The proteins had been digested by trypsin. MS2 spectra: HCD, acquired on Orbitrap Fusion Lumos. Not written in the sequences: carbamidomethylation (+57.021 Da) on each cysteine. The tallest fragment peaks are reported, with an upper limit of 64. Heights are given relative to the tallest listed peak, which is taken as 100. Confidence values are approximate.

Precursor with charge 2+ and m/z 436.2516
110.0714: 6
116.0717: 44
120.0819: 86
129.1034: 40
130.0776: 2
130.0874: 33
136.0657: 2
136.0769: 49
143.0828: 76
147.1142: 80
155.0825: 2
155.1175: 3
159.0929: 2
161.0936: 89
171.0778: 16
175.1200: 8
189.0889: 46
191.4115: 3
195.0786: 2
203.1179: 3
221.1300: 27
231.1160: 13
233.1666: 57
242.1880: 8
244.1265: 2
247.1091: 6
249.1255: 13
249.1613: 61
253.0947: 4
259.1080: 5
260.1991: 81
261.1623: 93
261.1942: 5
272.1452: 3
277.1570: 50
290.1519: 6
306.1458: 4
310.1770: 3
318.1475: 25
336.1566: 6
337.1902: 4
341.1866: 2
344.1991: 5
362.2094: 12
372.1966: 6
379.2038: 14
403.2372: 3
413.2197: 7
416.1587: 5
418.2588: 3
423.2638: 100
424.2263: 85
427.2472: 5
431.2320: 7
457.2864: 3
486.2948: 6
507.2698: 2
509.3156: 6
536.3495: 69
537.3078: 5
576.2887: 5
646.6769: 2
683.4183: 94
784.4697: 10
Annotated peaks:
F immonium: 120.0819
y1-H2O: 129.1034
y1-NH3: 130.0874
Y immonium: 136.0769
y1: 147.1142
a2: 161.0936
b2-H2O: 171.0778
b2: 189.0889
internal TF-CO: 221.1300
internal TF-H2O: 231.1160
internal FI-CO: 233.1666
y2-H2O: 242.1880
internal TF: 249.1255
internal IY-CO: 249.1613
y2: 260.1991
internal FI: 261.1623
internal IY: 277.1570
b3-H2O: 318.1475
b3: 336.1566
internal TFI-H2O: 344.1991
internal TFI: 362.2094
y3: 423.2638
internal FIY: 424.2263
p-H2O^2: 427.2472
b4-H2O: 431.2320
y4: 536.3495
internal FIYI: 537.3078
y5: 683.4183
y6: 784.4697
Call: STFIYIK
Certainty: 98%
Calculated mass: 870.4851 Da
Precursor mass error: +4.1 ppm
Cleavages seen: 6 of 6
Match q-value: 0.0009
Order not fixed by the main ion series: none